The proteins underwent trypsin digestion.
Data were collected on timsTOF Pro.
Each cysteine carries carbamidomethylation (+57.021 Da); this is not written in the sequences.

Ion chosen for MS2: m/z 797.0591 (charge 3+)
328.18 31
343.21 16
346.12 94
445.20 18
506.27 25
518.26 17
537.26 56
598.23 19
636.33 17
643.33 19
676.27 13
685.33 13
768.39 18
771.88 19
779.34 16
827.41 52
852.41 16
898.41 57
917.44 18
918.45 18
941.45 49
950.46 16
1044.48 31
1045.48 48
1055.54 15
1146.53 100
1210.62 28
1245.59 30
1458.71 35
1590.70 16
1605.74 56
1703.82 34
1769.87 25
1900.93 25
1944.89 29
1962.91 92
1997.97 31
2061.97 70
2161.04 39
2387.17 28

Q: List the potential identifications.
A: EVVVEEVM[Oxidation]M[Oxidation]TGVLNPSHYPAR
Confidence in the match: 0.99

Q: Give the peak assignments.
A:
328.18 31 b3
343.21 16 y3
346.12 94 ?
445.20 18 ?
506.27 25 y4
518.26 17 ?
537.26 56 ?
598.23 19 ?
636.33 17 ?
643.33 19 y5
676.27 13 ?
685.33 13 b6
768.39 18 ?
771.88 19 ?
779.34 16 ?
827.41 52 y7
852.41 16 ?
898.41 57 ?
917.44 18 y16^2+
918.45 18 ?
941.45 49 y8
950.46 16 ?
1044.48 31 ?
1045.48 48 ?
1055.54 15 ?
1146.53 100 ?
1210.62 28 y11
1245.59 30 ?
1458.71 35 y13
1590.70 16 ?
1605.74 56 y14
1703.82 34 ?
1769.87 25 y16-CH4SO
1900.93 25 ?
1944.89 29 y17-H2O
1962.91 92 y17
1997.97 31 y18-CH4SO
2061.97 70 y18
2161.04 39 y19
2387.17 28 ?

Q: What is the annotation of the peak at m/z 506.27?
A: The peak at m/z 506.27 is assigned to y4, which represents the last 4 residues (YPAR), charge 1+.

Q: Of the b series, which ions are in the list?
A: b3 and b6.

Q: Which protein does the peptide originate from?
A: Cystatin LXN-type domain-containing protein (A0A8C7VQQ8, Oncorhynchus mykiss), residues 54 to 74.